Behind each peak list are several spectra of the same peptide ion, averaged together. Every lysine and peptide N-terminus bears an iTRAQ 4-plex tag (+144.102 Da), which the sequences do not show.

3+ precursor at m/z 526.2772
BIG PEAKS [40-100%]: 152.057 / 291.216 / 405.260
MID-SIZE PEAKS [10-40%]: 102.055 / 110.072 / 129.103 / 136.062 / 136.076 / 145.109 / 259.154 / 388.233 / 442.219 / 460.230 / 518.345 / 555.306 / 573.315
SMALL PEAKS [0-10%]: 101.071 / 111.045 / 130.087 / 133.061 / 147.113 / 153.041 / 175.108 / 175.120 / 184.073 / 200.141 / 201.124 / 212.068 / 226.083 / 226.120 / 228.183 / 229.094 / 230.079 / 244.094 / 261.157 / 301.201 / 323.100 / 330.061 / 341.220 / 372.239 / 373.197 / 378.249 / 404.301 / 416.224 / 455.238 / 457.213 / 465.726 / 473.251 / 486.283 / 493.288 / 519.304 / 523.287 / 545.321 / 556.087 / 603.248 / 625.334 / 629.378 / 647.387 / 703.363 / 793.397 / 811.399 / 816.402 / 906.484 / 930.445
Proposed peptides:
1. NNSLENNEINK: 99%
PTMs: only the fixed ones; Formula: C59[13C]6H109N19[15N]2O24; Explained intensity: 41%; Cleavages seen: 9 of 10; Residues the ladder does not order: E5-N6
What each peak is:
291.216: y1
405.260: y2
518.345: y3
647.387: y4
259.154: b1
373.197: b2
460.230: b3
573.315: b4
816.402: b6
930.445: b7
388.233: y2-NH3
629.378: y4-H2O
442.219: b3-H2O
555.306: b4-H2O
545.321: a4
102.055: immonium E
145.109: whole tag

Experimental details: The sample is from Plasmodium falciparum. Dissociation method: HCD.